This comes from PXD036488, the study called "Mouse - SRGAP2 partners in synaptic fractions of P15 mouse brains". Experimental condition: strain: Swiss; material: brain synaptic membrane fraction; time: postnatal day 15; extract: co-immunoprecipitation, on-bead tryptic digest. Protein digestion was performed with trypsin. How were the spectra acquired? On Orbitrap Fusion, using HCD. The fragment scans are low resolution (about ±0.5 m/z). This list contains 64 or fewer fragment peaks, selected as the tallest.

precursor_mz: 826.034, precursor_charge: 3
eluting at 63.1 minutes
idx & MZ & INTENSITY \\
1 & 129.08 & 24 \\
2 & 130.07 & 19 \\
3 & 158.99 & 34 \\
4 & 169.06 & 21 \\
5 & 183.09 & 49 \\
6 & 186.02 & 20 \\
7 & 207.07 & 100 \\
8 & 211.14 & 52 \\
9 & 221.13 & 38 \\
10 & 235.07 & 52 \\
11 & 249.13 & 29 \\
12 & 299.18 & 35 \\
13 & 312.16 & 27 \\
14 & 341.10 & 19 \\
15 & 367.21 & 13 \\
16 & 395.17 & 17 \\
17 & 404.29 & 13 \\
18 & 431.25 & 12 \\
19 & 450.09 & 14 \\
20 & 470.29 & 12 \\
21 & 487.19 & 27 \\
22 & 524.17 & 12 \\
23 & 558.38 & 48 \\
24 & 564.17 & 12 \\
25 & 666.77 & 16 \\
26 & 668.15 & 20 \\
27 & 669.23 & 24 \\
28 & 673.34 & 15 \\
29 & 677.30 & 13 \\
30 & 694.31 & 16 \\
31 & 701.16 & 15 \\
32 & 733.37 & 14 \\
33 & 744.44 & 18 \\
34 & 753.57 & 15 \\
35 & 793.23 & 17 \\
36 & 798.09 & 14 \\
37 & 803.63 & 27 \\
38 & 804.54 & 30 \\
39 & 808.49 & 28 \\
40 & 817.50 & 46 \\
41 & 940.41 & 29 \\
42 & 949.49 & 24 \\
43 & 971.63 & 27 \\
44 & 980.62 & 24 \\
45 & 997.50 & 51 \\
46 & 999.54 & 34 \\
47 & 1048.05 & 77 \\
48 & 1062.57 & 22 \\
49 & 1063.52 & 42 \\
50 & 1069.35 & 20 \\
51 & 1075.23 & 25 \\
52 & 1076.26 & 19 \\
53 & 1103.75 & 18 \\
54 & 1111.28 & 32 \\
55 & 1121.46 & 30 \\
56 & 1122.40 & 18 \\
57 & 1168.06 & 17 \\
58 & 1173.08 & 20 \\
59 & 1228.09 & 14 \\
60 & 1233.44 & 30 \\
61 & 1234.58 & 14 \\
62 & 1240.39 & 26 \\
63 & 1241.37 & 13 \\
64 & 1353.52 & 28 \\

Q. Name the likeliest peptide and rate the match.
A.
- SFFTDGSLDSWGTSEDADAPSKR (99%)

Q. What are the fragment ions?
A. 487.19 is y4, 558.38 is y5 +A, 673.34 is y6 +D, 744.44 is y7 +A, 1075.23 is y10 +SED, 1233.44 is y12 +GT, 940.41 is y18++, 997.50 is y19++ +D, 1048.05 is y20++ +T, 1121.46 is y21++ +F, 235.07 is b2 +SF, 470.29 is y4-NH3, 207.07 is a2, 158.99 is immonium W, 1076.26 is y10 13C, 1234.58 is y12 13C

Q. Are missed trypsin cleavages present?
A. 1 (after K22).

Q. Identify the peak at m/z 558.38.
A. Identity of m/z 558.38: y5 - the last 5 residues (APSKR), charge 1+.

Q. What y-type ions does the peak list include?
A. y4, y5, y6, y7, y10, y12, y18, y19, y20 and y21.